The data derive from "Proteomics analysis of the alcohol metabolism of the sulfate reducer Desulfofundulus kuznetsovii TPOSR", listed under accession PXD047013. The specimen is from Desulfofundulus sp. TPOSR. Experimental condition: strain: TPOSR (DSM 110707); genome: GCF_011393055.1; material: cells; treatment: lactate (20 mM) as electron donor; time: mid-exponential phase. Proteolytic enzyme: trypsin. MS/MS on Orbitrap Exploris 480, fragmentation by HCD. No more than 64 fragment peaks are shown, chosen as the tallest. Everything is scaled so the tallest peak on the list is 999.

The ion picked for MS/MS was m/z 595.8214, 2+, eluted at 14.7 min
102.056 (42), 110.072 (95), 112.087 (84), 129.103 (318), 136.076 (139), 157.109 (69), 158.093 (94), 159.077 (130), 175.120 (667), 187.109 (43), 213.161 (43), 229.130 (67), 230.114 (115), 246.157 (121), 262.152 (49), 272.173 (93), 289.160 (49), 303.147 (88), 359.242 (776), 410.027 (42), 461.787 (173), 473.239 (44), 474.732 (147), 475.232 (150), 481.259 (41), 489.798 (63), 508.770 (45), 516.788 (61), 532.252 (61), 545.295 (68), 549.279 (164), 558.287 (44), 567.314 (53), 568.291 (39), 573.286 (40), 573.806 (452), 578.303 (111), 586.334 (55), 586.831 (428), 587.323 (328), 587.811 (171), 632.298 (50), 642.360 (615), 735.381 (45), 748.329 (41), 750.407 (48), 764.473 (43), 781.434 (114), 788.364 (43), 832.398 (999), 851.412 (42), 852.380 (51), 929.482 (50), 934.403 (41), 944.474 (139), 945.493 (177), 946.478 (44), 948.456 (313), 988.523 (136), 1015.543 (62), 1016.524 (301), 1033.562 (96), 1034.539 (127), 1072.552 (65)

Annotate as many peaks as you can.
175.120 is y1 +R, 246.157 is y2 +A, 359.242 is y3 +L, 642.360 is y6 +PAD, 481.259 is y8²⁺ +YR, 516.788 is y9²⁺ +A, 159.077 is b2 +TG, 230.114 is b3 +A, 549.279 is b5 +YR, 832.398 is b8 +PAD, 945.493 is b9 +L, 473.239 is b9²⁺, 1016.524 is b10 +A, 508.770 is b10²⁺, 157.109 is y1-H2O, 158.093 is y1-NH3, 229.130 is y2-NH3, 781.434 is y7-NH3, 1015.543 is y9-NH3, 1072.552 is y10-NH3, 532.252 is b5-NH3, 988.523 is a10, 112.087 is imm. R-NH3, 136.076 is imm. Y

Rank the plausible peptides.
TGAYRPADLAR - 99%

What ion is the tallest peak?
You are looking at b8 at m/z 832.398, which corresponds to the first 8 residues (TGAYRPAD), charge 1+.

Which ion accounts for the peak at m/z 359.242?
The ion observed at m/z 359.242 is y3. It represents the last 3 residues (LAR), charge 1+.

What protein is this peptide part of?
Glutamate synthase domain-containing protein 2 (SAMN02745219_02632, A0A1M6JKA8, Desulfofundulus thermosubterraneus), residues 304 to 314.

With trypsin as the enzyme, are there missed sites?
Missed cleavages: none.